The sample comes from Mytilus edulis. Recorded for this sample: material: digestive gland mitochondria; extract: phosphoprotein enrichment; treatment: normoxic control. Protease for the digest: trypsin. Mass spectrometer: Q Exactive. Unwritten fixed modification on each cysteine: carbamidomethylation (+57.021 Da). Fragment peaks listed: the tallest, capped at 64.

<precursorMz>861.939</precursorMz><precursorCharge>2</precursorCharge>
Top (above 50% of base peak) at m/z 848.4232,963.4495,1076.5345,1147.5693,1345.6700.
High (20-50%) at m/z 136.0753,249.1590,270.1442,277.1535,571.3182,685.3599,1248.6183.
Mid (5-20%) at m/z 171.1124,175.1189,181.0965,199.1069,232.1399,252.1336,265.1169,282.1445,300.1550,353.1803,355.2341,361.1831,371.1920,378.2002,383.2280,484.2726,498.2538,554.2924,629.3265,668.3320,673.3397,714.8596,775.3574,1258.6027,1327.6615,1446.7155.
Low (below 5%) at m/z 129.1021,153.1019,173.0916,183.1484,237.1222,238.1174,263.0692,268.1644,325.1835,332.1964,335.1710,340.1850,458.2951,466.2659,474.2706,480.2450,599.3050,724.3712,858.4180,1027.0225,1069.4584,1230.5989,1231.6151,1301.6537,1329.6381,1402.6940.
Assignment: LYTPTAIDYNPIEGR
Conf.: 99%
Next best: nothing close
PTMs: none | Elemental formula: C78H119N19O25 | Calculated monoisotopic mass: 1721.8625 Da | Intensity explained: 92% | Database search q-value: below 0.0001 | Stretches of unproven order: L1-Y2
Peak labels:
* 175.1189 = y1
* 232.1399 = y2
* 361.1831 = y3
* 474.2706 = y4
* 571.3182 = y5
* 685.3599 = y6
* 848.4232 = y7
* 963.4495 = y8
* 1076.5345 = y9
* 1147.5693 = y10
* 1248.6183 = y11
* 1345.6700 = y12
* 673.3397 = y12^2
* 1446.7155 = y13
* 277.1535 = b2
* 378.2002 = b3
* 554.2924 = y5-NH3
* 668.3320 = y6-NH3
* 1230.5989 = y11-H2O
* 1327.6615 = y12-H2O
* 714.8596 = y13-H2O^2
* 629.3265 = b6-H2O
* 249.1590 = a2
* 171.1124 = internal-TP-CO
* 173.0916 = internal-TA
* 181.0965 = internal-TP-H2O
* 199.1069 = internal-TP
* 237.1222 = internal-YT-CO
* 252.1336 = internal-PTA-H2O
* 265.1169 = internal-YT
* 270.1442 = internal-PTA
* 282.1445 = internal-TPT-H2O
* 300.1550 = internal-TPT
* 325.1835 = internal-NPI
* 340.1850 = internal-PIE
* 371.1920 = internal-TPTA
* 383.2280 = internal-PTAI
* 498.2538 = internal-PTAID
* 136.0753 = immonium Y